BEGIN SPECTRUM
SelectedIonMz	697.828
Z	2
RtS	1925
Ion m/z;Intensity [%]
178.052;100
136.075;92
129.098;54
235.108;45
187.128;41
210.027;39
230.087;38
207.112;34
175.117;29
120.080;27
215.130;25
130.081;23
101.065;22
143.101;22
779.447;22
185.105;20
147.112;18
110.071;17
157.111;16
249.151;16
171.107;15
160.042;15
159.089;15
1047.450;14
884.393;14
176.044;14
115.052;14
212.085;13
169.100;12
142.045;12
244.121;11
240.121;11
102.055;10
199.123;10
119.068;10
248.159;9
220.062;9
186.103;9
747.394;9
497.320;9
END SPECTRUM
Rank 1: YALYD[Carbamidomethyl]ATYETK, 0.40; YALYDATYE[Carbamidomethyl]TK, 0.35; something else, 0.25
The site of the modification is ambiguous.
Precursor neutral mass: 1393.641 Da
What each peak is, assuming the first: immonium E at 102.055, immonium Y at 136.075, y1 at 147.112, a2 at 207.112, b2 at 235.108, y2 at 248.159, y7 at 884.393, y8 at 1047.450

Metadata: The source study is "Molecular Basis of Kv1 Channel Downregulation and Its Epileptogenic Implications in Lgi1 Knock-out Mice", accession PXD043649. The origin of the sample is Mus musculus. Conditions of this sample: extract: anti-Kv1.2 immunoprecipitate (CHAPS-solubilised). Proteolytic enzyme: trypsin. The data come from Q Exactive.